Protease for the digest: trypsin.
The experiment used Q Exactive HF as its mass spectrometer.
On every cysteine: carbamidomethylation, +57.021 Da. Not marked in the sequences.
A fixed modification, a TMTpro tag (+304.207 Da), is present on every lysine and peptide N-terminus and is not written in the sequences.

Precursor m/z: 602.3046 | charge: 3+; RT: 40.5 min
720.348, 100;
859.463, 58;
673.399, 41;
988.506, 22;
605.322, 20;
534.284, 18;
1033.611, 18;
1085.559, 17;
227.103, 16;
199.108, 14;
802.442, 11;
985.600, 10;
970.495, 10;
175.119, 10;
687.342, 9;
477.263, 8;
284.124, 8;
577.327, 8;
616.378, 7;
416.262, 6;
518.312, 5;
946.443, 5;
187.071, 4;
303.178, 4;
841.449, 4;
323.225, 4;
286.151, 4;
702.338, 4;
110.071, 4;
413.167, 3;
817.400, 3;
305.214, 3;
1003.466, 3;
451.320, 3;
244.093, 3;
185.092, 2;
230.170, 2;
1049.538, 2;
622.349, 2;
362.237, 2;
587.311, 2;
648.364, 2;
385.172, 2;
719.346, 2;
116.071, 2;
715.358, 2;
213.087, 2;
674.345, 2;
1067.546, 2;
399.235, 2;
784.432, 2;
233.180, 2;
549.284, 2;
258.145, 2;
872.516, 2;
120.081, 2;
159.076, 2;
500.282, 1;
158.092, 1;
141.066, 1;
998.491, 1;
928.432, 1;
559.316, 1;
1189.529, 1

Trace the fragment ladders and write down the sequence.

The precursor, m/z 602.3046 with charge state 3+, has neutral mass 1803.892 Da.

The y-ion series, read from the C-terminus, with a start of 19.018 (water plus a proton):
y1 175.119: +156.101 = R
y2 303.178: +128.059 = Q
y3 416.262: +113.084 = L/I
y5 616.378: +200.116 = a gap that fits L/I + S, or T + V (order open)
y6 673.399: +57.021 = G
y7 802.442: +129.043 = E
y8 859.463: +57.021 = G
y9 988.506: +129.043 = E
y10 1085.559: +97.053 = P
Delta (MH+ - last y): 719.34 = a gap, left open

The b series is read from the N-terminus and starts from a proton (1.007):
b1 362.237: +361.230 = G with the terminal +304.21
b2 477.263: +115.026 = D
b3 534.284: +57.021 = G
b4 605.322: +71.038 = A
b5 720.348: +115.026 = D
b6 817.400: +97.052 = P
b7 946.443: +129.043 = E
b8 1003.466: +57.023 = G
b(n) 1189.529: +186.063 = a gap that fits W, or A + D, or E + G (order open)

Partial sequence: GDGADPEGEG[gap 200.116]LQR. L is written for L/I.

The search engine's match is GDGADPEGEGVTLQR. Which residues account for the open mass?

The gap of 200.116 is VT, calculated 200.116.
The peptide's calculated mass is 1803.892 Da.

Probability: 99%
Peak identities:
720.348 → b5+
859.463 → y8+
673.399 → y6+
988.506 → y9+
605.322 → b4+
534.284 → b3+
1085.559 → y10+
227.103 → internal PE
199.108 → internal PE-CO
802.442 → y7+
970.495 → y9-H2O+
175.119 → y1+
477.263 → b2+
284.124 → internal ADP
577.327 → a4+
616.378 → y5+
416.262 → y3+
946.443 → b7+
187.071 → internal AD
303.178 → y2+
841.449 → y8-H2O+
286.151 → y2-NH3+
702.338 → b5-H2O+
413.167 → internal ADPE
817.400 → b6+
305.214 → whole tag
1003.466 → b8+
244.093 → internal DGA
185.092 → internal DP-CO
362.237 → b1+
587.311 → b4-H2O+
213.087 → internal DP
1067.546 → y10-H2O+
399.235 → y3-NH3+
784.432 → y7-H2O+
258.145 → internal GVT
159.076 → internal AD-CO
500.282 → y4-NH3+
158.092 → y1-NH3+
928.432 → b7-H2O+
1189.529 → b10+